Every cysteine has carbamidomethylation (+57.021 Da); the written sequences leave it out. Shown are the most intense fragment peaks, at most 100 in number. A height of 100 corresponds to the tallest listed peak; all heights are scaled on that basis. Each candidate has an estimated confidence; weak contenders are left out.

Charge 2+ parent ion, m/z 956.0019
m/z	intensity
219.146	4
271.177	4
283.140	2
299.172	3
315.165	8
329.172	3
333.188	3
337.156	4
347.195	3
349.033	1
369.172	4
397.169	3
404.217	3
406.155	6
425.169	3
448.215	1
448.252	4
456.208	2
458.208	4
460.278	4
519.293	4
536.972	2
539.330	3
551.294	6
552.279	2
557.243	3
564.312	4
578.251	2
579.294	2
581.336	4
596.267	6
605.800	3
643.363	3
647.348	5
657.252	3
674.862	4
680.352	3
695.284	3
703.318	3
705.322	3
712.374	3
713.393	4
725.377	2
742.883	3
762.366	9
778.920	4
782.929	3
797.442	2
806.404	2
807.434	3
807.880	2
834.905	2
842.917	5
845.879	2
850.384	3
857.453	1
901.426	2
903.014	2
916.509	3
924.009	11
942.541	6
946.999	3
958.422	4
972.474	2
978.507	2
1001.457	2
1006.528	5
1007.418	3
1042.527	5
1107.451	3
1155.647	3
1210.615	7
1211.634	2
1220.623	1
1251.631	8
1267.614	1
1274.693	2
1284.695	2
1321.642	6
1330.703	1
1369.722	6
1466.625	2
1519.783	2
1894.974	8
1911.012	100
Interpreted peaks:
* 347.195 = y3
* 460.278 = y4
* 807.434 = y7
* 1006.528 = y9
* 742.883 = y13(2+)
* 842.917 = y15(2+)
* 564.312 = b5
* 806.404 = b7
* 1251.631 = b11
* 643.363 = y6-NH3
* 1155.647 = y11-CH4SO
* 1321.642 = b12-NH3
* 924.009 = precursor-CH4SO(2+)
* 946.999 = precursor-H2O(2+)
* 1911.012 = precursor
Ranking:
  ILEAHQNVAQM(ox)SLIEAK (90%)
PTMs: oxidation on M11; Calculated mass: 1909.9931 Da; Explained intensity: 41%; Backbone bonds with an ion: 9 of 16; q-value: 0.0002; Protein: Fermitin family homolog 2 (FERMT2, Q96AC1); Protein's organism: Homo sapiens; Neutral mass: 1909.989 Da

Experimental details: Sampled organism(s): Homo sapiens. Digestion: trypsin. Recorded on timsTOF Pro. Peaks come from MaxQuant's processed lists, in which most multiply charged fragments are given as 1+.